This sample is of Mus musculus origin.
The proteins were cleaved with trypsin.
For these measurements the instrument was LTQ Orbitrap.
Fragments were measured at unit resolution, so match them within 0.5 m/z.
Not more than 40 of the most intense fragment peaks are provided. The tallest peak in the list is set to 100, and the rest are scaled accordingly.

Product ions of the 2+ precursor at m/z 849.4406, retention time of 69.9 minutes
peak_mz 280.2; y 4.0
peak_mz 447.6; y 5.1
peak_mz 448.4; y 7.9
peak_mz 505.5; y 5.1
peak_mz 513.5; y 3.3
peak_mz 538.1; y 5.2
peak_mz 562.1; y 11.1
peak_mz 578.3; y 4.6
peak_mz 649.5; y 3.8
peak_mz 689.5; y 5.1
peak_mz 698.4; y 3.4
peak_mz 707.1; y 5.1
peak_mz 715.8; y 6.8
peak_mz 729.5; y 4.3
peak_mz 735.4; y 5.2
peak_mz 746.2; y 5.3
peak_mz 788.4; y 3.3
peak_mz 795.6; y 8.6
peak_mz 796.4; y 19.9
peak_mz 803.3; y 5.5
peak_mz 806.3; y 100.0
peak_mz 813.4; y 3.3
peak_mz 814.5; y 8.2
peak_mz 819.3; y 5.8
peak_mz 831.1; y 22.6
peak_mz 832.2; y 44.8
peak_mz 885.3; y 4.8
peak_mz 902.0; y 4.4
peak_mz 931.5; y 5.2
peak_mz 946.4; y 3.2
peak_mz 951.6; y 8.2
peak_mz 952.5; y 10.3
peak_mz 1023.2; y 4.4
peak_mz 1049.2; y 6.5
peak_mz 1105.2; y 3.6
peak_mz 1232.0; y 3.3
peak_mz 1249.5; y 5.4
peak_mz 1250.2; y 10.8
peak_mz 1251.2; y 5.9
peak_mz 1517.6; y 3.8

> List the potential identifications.
AQQEFAAGVFSNPAVR(+6) (very strong)

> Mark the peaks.
mz,ion
796.4,y7
562.1,y5
1250.2,b12
952.5,y9
1251.2,b12 iso1
803.3,b8
746.2,b7
885.3,b9-NH3
280.2,y2
1517.6,b15
649.5,y6

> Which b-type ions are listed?
b7, b8, b12 and b15.

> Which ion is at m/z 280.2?
Peak m/z 280.2 -> y2: the last 2 residues (VR), charge 1+.

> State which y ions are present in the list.
y2, y5, y6, y7 and y9.

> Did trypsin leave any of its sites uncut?
No.